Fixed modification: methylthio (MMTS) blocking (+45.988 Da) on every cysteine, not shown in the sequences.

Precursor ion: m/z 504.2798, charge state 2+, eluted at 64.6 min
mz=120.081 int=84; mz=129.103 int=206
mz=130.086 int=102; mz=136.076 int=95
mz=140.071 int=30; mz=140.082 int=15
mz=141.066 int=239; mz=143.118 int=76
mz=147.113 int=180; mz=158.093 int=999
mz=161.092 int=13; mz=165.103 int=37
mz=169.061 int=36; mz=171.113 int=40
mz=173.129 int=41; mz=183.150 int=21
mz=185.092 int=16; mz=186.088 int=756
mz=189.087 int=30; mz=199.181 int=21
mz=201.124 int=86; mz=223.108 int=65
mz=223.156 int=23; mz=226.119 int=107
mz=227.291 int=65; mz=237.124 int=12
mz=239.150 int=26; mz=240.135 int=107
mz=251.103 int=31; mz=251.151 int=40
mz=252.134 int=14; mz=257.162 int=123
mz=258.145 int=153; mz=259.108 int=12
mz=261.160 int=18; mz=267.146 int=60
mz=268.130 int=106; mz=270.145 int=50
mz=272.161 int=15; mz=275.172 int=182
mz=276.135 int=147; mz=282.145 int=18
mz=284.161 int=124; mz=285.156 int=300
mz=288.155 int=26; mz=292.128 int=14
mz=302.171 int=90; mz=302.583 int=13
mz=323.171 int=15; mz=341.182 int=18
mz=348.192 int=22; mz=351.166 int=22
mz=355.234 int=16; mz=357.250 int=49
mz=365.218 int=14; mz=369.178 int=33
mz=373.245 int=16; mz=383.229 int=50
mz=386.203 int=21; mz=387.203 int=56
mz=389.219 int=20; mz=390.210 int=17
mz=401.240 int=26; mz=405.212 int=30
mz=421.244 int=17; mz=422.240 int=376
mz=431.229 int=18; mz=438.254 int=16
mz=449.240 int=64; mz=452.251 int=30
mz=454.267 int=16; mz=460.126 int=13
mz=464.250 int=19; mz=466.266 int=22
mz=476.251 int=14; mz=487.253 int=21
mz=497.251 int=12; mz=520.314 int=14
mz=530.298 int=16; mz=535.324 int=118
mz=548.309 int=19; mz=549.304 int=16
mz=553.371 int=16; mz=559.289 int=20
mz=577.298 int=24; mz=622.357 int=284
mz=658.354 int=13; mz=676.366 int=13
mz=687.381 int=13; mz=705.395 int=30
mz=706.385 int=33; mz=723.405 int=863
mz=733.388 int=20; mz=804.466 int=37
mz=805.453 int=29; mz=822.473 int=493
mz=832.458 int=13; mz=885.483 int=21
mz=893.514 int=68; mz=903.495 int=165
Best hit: NAVTSIFQK
ID confidence: almost certain, 99%
Modified residues: none
Theoretical neutral mass: 1006.5447 Da
Precursor mass error: +0.3 ppm
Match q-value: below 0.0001
Neutral mass: 1006.545 Da
Fragment assignments: {"y1": 147.113, "y2": 275.172, "y3": 422.240, "y4": 535.324, "y5": 622.357, "y6": 723.405, "y7": 822.473, "y8": 893.514, "b2": 186.088, "b3": 285.156, "b4": 386.203, "b7": 733.388, "y1-H2O": 129.103, "y1-NH3": 130.086, "y2-NH3": 258.145, "y3-NH3": 405.212, "y6-H2O": 705.395, "y6-NH3": 706.385, "y7-H2O": 804.466, "y7-NH3": 805.453, "y8-H2O²⁺": 438.254, "b2-NH3": 169.061, "b3-H2O": 267.146, "b3-NH3": 268.130, "b4-NH3": 369.178, "a2": 158.093, "a3": 257.162, "AV-CO internal": 143.118, "TS-CO internal": 161.092, "AV internal": 171.113, "VT-CO internal": 173.129, "TS internal": 189.087, "VT internal": 201.124, "IF internal": 261.160, "VTS-H2O internal": 270.145, "AVT internal": 272.161, "FQ internal": 276.135, "TSI-H2O internal": 284.161, "VTS internal": 288.155, "TSI internal": 302.171, "SIF internal": 348.192, "IFQ internal": 389.219, "VTSI internal": 401.240, "TSIF internal": 449.240, "SIFQ internal": 476.251, "Imm-F": 120.081}

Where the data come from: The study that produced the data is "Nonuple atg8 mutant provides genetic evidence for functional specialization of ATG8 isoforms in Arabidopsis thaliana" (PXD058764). Sampled organism(s): Arabidopsis thaliana. The sample: strain: Col-0; material: seedlings, 7-day-old; extract: streptavidin pull-down of biotinylated proteins, on-bead trypsin digest. The protein sample was treated with trypsin for digestion. Mass spectrometer Orbitrap Exploris 480, fragmentation HCD.